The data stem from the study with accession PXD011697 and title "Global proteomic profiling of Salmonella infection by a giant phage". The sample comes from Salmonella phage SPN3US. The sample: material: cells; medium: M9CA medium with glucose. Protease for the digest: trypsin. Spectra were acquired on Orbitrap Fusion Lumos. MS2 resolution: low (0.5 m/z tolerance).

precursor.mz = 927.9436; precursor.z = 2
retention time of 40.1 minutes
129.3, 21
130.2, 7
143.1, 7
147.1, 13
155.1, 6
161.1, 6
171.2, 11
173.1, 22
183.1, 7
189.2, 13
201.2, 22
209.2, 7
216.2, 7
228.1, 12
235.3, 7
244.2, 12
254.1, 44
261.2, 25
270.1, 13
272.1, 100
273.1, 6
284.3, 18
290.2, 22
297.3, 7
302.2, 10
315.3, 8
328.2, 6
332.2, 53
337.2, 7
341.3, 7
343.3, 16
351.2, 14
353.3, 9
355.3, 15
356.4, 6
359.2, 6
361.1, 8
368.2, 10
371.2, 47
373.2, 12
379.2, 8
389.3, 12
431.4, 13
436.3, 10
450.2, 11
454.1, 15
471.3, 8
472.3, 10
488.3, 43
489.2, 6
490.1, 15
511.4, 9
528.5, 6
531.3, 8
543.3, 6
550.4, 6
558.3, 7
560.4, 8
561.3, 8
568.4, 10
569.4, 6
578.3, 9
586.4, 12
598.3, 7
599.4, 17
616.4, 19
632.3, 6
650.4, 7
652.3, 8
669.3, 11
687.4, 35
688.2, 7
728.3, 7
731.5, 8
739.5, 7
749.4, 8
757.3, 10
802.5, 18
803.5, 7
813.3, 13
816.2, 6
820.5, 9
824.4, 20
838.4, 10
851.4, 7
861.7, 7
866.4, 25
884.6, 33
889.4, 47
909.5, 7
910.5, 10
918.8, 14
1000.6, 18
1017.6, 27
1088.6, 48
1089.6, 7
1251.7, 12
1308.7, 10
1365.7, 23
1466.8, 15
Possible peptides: {"TSTVTGGYAQSDAQGVANK": 0.99}
Modifications: none | Calculated monoisotopic mass: 1853.8755 Da | Error: -1.6 ppm | Bonds covered: 17 of 18 | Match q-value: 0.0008 | Observed mass: 1853.873 Da | Peptide ends: one end was not made by the enzyme
Peak annotations: 147.1 y1; 161.1 a2; 171.2 b2-H2O; 189.2 b2; 244.2 y2-NH3; 261.2 y2; 272.1 b3-H2O; 290.2 b3; 315.3 y3-NH3; 332.2 y3; 371.2 b4-H2O; 389.3 b4; 431.4 y4; 471.3 y5-NH3; 472.3 b5-H2O; 488.3 y5; 489.2 y5 M+1; 586.4 b7-H2O; 599.4 y6-NH3; 616.4 y6; 669.3 y7-H2O; 687.4 y7; 739.5 a8; 749.4 b8-H2O; 802.5 y8; 803.5 y8 M+1; 820.5 b9-H2O; 838.4 b9; 889.4 y9; 1017.6 y10; 1088.6 y11; 1089.6 y11 M+1; 1251.7 y12; 1308.7 y13; 1365.7 y14; 1466.8 y15